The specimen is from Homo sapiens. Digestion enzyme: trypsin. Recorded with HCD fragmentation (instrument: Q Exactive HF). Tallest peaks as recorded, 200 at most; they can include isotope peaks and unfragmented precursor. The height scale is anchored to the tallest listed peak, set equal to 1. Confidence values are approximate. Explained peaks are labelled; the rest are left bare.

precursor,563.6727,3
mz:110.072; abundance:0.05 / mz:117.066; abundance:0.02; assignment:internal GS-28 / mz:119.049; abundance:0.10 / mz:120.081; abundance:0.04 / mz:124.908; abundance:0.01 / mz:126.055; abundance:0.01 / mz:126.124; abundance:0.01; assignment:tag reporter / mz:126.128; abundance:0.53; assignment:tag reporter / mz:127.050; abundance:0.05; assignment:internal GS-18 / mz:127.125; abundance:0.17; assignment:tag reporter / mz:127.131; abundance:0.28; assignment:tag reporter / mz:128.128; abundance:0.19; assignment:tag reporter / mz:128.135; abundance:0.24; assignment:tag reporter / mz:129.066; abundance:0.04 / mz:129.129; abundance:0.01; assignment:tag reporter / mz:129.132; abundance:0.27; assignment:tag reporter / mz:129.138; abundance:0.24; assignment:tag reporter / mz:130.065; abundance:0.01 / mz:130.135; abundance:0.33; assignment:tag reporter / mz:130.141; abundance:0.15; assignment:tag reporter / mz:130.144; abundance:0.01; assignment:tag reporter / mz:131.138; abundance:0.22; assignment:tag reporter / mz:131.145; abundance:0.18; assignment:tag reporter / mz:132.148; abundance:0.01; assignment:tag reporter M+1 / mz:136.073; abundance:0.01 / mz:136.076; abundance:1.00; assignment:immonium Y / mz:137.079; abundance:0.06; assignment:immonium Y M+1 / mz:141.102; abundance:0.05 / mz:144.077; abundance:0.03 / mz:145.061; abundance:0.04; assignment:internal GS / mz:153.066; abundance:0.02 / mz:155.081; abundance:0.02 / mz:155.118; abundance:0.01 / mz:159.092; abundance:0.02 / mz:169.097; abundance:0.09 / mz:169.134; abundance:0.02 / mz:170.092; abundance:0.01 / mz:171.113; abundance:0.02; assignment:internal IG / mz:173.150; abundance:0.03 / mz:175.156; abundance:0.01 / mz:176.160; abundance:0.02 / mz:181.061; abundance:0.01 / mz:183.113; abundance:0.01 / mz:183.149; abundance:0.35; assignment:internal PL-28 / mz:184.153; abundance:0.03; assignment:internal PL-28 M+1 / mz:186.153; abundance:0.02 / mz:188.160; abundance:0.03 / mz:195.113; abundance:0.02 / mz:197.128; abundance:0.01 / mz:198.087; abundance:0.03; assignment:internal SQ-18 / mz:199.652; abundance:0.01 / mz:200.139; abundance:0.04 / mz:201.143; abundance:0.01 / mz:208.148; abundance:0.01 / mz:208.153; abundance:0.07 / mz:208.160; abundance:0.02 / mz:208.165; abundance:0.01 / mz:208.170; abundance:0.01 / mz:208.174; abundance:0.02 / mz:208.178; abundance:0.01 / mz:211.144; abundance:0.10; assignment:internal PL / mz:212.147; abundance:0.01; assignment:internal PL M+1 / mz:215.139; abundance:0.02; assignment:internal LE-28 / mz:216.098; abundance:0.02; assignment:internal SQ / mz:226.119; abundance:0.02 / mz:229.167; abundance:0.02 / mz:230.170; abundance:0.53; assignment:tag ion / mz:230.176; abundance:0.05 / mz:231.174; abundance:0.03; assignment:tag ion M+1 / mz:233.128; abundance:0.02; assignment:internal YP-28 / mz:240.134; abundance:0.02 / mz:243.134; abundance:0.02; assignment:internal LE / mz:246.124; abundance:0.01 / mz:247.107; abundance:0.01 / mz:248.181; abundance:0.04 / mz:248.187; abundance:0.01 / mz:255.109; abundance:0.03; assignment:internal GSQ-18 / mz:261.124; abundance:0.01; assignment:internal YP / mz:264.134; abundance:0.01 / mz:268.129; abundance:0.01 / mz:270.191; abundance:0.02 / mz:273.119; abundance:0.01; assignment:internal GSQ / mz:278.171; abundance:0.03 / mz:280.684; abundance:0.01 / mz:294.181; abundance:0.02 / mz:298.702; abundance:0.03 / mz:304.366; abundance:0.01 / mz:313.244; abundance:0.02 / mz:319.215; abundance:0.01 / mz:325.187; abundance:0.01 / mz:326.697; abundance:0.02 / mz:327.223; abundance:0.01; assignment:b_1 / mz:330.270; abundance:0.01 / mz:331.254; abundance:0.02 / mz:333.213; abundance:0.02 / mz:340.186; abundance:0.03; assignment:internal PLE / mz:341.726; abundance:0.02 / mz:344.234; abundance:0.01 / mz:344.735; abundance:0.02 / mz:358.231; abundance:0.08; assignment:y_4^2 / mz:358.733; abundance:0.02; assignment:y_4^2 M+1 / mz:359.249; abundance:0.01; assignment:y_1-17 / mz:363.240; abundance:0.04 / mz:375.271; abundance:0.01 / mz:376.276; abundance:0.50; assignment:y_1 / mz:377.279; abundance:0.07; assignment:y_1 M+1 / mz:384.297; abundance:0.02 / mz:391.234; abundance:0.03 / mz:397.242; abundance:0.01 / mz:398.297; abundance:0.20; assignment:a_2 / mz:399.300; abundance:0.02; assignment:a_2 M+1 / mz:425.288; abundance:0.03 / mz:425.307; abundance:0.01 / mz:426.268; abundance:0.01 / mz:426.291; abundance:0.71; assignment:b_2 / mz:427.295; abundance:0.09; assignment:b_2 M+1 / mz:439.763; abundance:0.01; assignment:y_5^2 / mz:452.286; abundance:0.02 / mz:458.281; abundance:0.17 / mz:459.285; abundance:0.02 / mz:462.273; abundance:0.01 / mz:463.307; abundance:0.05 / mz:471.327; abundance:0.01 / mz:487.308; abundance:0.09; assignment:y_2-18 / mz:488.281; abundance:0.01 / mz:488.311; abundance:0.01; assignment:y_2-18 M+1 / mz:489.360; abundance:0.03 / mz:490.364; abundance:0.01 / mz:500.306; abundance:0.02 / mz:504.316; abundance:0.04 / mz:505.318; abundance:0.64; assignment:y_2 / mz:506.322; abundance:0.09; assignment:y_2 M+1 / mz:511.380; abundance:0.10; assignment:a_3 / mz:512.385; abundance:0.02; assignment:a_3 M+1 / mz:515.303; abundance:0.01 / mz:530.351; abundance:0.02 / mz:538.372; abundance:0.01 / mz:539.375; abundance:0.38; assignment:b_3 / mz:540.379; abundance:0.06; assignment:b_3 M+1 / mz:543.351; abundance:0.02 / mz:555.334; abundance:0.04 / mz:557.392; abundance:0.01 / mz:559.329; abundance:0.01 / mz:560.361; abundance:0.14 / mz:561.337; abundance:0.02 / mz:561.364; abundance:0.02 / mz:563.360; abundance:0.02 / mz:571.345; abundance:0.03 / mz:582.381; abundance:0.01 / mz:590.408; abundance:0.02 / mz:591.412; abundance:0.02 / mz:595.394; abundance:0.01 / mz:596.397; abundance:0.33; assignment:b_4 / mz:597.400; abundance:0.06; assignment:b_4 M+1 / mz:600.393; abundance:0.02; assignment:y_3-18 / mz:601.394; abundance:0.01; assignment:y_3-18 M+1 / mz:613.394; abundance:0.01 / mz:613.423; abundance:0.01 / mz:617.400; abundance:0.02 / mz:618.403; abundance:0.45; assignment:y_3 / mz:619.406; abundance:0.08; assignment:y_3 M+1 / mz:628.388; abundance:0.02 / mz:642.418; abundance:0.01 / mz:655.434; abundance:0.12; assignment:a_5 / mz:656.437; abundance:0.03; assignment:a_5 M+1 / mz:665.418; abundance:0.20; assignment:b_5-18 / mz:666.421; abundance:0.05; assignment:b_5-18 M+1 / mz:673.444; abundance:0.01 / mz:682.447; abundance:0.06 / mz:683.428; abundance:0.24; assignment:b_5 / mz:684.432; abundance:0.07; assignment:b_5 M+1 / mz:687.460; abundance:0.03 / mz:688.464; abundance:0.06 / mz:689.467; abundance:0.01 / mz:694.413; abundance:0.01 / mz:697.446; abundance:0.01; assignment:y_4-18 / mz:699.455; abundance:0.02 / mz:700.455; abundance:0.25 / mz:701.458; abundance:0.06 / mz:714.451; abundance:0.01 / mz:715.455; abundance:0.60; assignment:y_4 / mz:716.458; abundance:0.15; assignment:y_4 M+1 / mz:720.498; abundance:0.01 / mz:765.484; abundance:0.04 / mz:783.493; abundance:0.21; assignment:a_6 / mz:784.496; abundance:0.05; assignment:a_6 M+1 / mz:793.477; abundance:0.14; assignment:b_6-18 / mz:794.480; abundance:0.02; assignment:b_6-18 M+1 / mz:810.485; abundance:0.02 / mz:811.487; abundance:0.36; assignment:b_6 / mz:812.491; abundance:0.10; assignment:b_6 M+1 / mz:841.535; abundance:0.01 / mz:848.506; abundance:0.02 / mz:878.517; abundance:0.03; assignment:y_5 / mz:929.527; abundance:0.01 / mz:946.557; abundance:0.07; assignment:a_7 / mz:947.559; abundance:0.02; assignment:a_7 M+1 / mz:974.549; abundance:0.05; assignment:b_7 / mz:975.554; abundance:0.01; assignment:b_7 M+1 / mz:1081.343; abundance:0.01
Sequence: [TMT6plex]-PVIGSQYPLEK[TMT6plex], 0.99
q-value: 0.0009
Source protein: Quinone oxidoreductase (CRYZ, Q08257)
Residues: 297-307
Species: Homo sapiens
Measured neutral mass: 1687.996 Da
Residues the ladder does not order: none